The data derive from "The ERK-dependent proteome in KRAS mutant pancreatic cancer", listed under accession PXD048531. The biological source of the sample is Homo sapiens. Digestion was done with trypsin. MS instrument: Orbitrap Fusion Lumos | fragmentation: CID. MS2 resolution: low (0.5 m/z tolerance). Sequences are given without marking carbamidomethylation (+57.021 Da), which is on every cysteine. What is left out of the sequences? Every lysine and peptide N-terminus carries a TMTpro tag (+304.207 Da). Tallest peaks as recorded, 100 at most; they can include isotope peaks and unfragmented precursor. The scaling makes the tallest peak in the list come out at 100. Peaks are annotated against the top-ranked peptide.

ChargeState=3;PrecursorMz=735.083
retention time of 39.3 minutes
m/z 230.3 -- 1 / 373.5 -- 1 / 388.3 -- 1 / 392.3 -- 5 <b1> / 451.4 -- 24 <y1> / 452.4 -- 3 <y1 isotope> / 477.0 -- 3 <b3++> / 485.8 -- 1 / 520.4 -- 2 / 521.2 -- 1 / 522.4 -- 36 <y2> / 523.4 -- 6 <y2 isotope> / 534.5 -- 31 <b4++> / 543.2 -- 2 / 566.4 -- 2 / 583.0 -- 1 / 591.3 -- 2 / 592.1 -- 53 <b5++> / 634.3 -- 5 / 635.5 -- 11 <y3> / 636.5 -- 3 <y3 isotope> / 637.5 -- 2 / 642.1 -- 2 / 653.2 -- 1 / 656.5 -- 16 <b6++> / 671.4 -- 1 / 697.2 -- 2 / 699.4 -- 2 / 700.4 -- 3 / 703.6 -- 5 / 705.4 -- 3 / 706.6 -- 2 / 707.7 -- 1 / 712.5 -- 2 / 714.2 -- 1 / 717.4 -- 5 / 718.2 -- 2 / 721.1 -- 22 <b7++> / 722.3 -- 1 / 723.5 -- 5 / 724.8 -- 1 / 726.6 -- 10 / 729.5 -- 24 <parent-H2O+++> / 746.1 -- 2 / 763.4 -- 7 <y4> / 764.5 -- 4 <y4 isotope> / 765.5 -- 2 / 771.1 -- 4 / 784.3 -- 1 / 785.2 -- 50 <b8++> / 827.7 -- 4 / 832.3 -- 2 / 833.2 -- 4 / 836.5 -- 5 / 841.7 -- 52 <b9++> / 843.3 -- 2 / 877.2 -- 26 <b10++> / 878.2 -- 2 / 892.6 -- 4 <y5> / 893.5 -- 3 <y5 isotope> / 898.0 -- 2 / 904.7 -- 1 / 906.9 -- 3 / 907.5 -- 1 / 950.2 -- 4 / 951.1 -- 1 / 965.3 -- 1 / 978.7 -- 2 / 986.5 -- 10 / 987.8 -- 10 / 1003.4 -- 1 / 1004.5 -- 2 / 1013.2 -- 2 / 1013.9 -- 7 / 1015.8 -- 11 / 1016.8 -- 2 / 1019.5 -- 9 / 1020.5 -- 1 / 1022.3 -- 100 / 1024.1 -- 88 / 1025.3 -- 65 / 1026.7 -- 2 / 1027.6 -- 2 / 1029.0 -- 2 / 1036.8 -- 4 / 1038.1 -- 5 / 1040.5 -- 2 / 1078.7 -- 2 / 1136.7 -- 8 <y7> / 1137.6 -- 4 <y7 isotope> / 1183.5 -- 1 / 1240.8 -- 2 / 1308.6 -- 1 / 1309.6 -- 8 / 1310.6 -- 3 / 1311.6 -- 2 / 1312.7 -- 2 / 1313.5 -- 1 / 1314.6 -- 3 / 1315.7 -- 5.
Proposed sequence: SQKDDEEQIAK [confident]
Modifications: only the fixed ones | Calculated mass: 2202.2314 Da | Intensity explained: 46% | Organism: Homo sapiens | Neutral mass: 2202.227 Da | Residues whose order the peaks leave open: Q2-K3